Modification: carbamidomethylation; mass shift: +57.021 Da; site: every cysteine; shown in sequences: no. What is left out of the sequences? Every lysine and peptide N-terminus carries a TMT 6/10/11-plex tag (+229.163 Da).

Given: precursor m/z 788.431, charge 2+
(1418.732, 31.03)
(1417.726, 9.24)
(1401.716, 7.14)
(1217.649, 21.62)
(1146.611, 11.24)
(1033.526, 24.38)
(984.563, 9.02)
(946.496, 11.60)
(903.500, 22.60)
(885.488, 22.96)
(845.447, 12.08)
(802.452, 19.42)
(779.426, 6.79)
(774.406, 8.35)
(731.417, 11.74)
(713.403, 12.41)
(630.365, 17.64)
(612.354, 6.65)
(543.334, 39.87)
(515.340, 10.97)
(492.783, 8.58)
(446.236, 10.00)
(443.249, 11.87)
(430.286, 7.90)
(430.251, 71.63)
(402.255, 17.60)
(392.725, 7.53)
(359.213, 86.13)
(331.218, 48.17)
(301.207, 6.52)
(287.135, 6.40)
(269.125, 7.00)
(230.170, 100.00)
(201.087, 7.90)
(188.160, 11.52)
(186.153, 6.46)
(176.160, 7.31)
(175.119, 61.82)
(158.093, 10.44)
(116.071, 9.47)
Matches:
1. EALSTATVQAAER	confident, 99%
Molecular formula: C63[13C]4H115N18[15N]O24 | Calculated mass: 1574.8467 Da | Backbone bonds with an ion: 9 of 12 | Protein: Intermembrane lipid transfer protein VPS13C (Vps13c, Q8BX70) | Residues: 1724-1736
Assigned peaks:
158.093,y1-17
175.119,y1
201.087,internal AE
230.170,intact tag
287.135,y2-17
331.218,a1
359.213,b1
402.255,a2
430.251,b2
446.236,y4
515.340,a3
543.334,b3
612.354,b4-18
630.365,b4
713.403,b5-18
731.417,b5
774.406,y7
779.426,parent-18^2
802.452,b6
845.447,y8
885.488,b7-18
903.500,b7
946.496,y9
984.563,b8-18
1033.526,y10
1146.611,y11
1217.649,y12

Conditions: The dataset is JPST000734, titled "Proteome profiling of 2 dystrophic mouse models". Source organism: Mus musculus. Sample conditions: strain: C57BL/6 background; material: tibialis anterior muscle; health: mixed: healthy and Duchenne muscular dystrophy models; time: 16 weeks of age; multiplexed genotypes: wild type, mdx, mdx52 (3 mice each); fraction: IEF fraction 47. The enzyme used for digestion was trypsin. Run on Q Exactive, fragmented with HCD.